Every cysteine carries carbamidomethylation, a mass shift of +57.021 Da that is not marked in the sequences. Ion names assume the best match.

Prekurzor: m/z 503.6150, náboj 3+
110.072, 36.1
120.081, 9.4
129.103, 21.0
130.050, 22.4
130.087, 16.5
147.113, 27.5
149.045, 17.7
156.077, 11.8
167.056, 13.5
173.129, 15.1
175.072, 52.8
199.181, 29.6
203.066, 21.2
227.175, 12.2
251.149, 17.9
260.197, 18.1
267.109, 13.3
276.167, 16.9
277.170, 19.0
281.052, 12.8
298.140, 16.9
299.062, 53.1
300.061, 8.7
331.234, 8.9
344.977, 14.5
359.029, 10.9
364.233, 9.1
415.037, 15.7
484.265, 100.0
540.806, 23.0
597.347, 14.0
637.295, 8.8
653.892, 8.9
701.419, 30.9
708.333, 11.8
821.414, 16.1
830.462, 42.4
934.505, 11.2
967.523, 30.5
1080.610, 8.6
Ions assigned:
* 484.265 = y9 2+
* 175.072 = a2
* 830.462 = y8
* 110.072 = Imm-H
* 701.419 = y7
* 967.523 = y9
* 199.181 = internal II-CO
* 147.113 = y1
* 540.806 = y10 2+
* 203.066 = b2
* 129.103 = y1-H2O
* 260.197 = y2
* 251.149 = internal IH
* 298.140 = b3-H2O
* 130.087 = y1-NH3
* 597.347 = y11 2+
* 267.109 = internal HE
* 227.175 = internal II
* 364.233 = internal IIH
* 331.234 = y3
* 653.892 = y12 2+
* 1080.610 = y10
Peptide call: DSIIIHEGELAALK
Confidence in the match: firm
Other possibilities: -
Precursor error: -1.0 ppm; Matched intensity: 66%; Bonds covered: 9 of 13; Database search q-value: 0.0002; Protein's organism: Clostridioides difficile; Precursor neutral mass: 1507.823 Da; Residues whose order the peaks leave open: D1-S2, G8-A11

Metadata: The sample analysed here came from Clostridioides difficile 630. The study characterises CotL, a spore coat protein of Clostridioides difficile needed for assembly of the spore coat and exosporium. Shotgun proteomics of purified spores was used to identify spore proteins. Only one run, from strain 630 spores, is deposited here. Sample details: strain: 630; material: spores; extract: total spore proteins, urea 8 M. Protease used: trypsin. The peptide ions were fragmented by HCD; the mass spectrometer was Q Exactive HF.